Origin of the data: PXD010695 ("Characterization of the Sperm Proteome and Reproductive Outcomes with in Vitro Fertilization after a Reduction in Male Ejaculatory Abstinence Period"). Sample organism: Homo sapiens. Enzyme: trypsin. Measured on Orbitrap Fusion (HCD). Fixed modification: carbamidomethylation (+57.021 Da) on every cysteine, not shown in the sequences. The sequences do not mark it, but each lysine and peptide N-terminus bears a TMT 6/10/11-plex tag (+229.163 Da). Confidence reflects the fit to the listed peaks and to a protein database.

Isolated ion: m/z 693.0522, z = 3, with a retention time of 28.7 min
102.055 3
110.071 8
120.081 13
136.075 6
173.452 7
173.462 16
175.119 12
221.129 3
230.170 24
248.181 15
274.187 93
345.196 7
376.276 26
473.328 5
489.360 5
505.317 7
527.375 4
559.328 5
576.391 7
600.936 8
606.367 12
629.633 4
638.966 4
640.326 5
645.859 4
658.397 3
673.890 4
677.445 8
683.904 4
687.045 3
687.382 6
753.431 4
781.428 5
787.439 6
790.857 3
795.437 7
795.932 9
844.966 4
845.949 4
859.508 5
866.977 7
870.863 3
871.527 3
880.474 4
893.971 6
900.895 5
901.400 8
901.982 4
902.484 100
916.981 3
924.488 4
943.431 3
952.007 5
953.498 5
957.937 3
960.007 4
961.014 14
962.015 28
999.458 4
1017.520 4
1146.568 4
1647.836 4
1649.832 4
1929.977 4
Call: DTLVEMAKNEVDVR
Assignment confidence: 0.99
Formula: C83[13C]8H155N21[15N]2O29S
Monoisotopic mass: 2076.1291 Da
Bond coverage: 9 of 13
Protein match: Tektin-like protein 1 (TEKTL1, Q8IYK2)
Location: 309-322
Species: Homo sapiens
Order not shown by the fragments: T2-L3, M6-K8, N9-E10
Peak assignments:
mz,ion
102.055,imm(E)
175.119,y1
230.170,tag ion
274.187,y2
345.196,b1
559.328,b3
645.859,y9^2
658.397,b4
673.890,b8^2
687.045,p-H2O^3
687.382,p-H2O^3 M+1
787.439,b5
795.437,b10^2
795.932,b10^2 M+1
844.966,b11^2
866.977,y13^2
893.971,b12-NH3^2
902.484,b12^2
952.007,b13^2